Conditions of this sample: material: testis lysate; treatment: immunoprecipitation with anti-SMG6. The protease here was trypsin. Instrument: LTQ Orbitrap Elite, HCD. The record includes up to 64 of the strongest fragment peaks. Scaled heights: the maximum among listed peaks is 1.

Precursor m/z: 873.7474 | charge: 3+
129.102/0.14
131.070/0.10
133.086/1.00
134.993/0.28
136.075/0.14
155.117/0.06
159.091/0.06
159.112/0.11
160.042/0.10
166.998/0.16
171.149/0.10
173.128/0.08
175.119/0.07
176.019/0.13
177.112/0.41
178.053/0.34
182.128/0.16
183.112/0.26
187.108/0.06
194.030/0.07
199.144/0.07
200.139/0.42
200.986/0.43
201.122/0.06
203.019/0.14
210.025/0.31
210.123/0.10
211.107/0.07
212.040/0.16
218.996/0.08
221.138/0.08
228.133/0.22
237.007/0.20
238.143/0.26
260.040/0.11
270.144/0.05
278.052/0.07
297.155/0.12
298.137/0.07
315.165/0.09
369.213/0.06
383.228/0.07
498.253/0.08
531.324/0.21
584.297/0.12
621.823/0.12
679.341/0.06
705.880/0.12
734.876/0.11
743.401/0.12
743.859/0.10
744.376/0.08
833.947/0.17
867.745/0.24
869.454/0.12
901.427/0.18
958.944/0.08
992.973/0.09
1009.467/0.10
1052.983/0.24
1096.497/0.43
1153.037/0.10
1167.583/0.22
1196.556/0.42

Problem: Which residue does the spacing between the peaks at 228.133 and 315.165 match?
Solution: A residue mass of 87.032, that of serine (S), matches the observed gap of 87.032.

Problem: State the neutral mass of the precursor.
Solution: The calculation (m/z − 1.00728) × 3 returns 2618.220 Da.

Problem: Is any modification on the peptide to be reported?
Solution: Nope.

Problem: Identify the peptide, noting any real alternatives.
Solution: QVSLSSTDSLDEDRVDEPDVLGSR
Match confidence: firm, 99%

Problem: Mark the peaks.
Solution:
175.119  y(1)
200.139  a(2)
210.123  b(2)-H2O
211.107  b(2)-NH3
228.133  b(2)
297.155  b(3)-H2O
298.137  b(3)-NH3
315.165  b(3)
498.253  b(5)-NH3
531.324  y(5)
584.297  b(6)-H2O
621.823  y(11)^2+
679.341  y(12)^2+
743.401  y(7)
743.859  y(13)^2+
867.745  p-H2O^3+
901.427  y(16)^2+
958.944  y(17)^2+
1009.467  y(18)^2+
1052.983  y(19)^2+
1096.497  y(20)^2+
1153.037  y(21)^2+
1196.556  y(22)^2+

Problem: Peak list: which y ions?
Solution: y1, y5, y7, y11, y12, y13, y16, y17, y18, y19, y20, y21 and y22.